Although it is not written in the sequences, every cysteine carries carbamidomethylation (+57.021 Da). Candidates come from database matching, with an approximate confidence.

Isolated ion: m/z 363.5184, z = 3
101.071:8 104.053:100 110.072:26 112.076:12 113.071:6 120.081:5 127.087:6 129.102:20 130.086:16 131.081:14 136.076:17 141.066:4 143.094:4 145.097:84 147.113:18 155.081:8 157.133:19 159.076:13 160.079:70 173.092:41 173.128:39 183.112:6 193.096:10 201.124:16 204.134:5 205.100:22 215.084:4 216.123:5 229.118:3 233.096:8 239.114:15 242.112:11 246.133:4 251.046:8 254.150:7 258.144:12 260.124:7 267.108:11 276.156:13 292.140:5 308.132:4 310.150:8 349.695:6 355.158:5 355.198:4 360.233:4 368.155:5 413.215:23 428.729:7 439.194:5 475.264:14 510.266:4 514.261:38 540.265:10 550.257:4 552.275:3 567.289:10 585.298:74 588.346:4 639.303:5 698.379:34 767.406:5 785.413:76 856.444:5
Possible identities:
* MTASLATHEK [99%]
Bond coverage: 8 of 9; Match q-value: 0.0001; Measured neutral mass: 1087.533 Da
Matched peaks:
147.11  y1 +K
276.16  y2 +E
413.22  y3 +H
514.26  y4 +T
585.30  y5 +A
698.38  y6 +L
349.70  y6^2+
785.41  y7 +S
856.44  y8 +A
428.73  y8^2+
233.10  b2 +MT
129.10  y1-H2O
130.09  y1-NH3
258.14  y2-H2O
567.29  y5-H2O
767.41  y7-H2O
215.08  b2-H2O
205.10  a2
131.08  int(AS-CO)
141.07  int(AS-H2O)
145.10  int(TA-CO)
155.08  int(TA-H2O)
159.08  int(AS)
173.09  int(TA)
173.13  int(SL-CO)
183.11  int(SL-H2O)
201.12  int(SL)
239.11  int(TH)
242.11  int(TAS-H2O)
260.12  int(TAS)
267.11  int(HE)
292.14  int(ATH-H2O)
310.15  int(ATH)
368.16  int(THE)
439.19  int(ATHE)
104.05  M immonium
110.07  H immonium

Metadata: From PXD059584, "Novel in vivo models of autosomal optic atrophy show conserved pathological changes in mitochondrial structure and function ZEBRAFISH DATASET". Taxonomy: Danio rerio. Sample details: material: larval heads. The digestion used trypsin. MS instrument: Q Exactive. Fragment peaks have been charge-reduced to 1+ wherever their charge could be determined.